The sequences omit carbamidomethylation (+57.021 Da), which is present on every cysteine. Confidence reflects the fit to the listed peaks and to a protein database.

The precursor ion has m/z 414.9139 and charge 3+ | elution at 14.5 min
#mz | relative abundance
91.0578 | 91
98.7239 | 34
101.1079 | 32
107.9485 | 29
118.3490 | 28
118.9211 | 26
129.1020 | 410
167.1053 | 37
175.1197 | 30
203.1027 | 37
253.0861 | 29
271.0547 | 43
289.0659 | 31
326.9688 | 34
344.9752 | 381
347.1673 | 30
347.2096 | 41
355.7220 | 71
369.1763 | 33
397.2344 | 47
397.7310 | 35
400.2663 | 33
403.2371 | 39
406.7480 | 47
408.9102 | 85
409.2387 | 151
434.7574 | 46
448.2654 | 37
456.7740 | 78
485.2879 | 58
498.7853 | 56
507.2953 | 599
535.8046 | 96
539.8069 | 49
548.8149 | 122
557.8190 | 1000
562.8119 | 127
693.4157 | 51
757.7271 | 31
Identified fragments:
175.12  y1 +R
400.27  y3 +KP
355.72  y6²⁺ +PGR
456.77  y8²⁺ +TT
507.30  y9²⁺ +T
557.82  y10²⁺ +T
693.42  y6-NH3
347.21  y6-NH3²⁺
397.73  y7-NH3²⁺
448.27  y8-NH3²⁺
498.79  y9-NH3²⁺
548.81  y10-H2O²⁺
101.11  a1
408.91  p-H2O³⁺
409.24  p-NH3³⁺
203.10  internal TT
Best hit: KTTTTPGRKPR
Estimated confidence: 0.99
Modified residues: none | Molecular formula: C52H95N19O16 | Theoretical neutral mass: 1241.7204 Da | Precursor error: -0.4 ppm | Share of listed intensity explained: 58% | Backbone bonds with an ion: 6 of 10 | Species: Homo sapiens | Precursor neutral mass: 1241.720 Da | Stretches of unproven order: P6-R8, K9-P10

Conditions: Organisms in this study: Homo sapiens and Mus musculus. The protease here was trypsin. The spectra were recorded on Q Exactive.